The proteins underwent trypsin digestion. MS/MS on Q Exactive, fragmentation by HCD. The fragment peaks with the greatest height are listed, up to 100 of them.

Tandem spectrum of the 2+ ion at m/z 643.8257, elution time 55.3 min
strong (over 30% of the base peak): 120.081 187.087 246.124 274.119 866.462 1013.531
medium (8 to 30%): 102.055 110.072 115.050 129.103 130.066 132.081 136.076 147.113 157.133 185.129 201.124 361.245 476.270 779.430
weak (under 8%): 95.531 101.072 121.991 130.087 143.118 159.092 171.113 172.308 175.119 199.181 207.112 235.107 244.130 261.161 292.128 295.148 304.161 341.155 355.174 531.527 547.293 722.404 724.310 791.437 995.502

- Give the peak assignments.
  y1: 147.113
y3: 361.245
y4: 476.270
y6: 722.404
y7: 779.430
y8: 866.462
y9: 1013.531
b2: 274.119
y1-H2O: 129.103
y1-NH3: 130.087
a2: 246.124
internal FS-CO: 207.112
internal FS: 235.107
internal FSG: 292.128
F immonium: 120.081
W immonium: 159.092

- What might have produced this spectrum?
  SWFSGFVDTIK
P(correct): 99%

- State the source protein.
  DUF1002 domain-containing protein (ANACAC_03052, B0MHU0, Anaerostipes caccae), residues 277 to 287.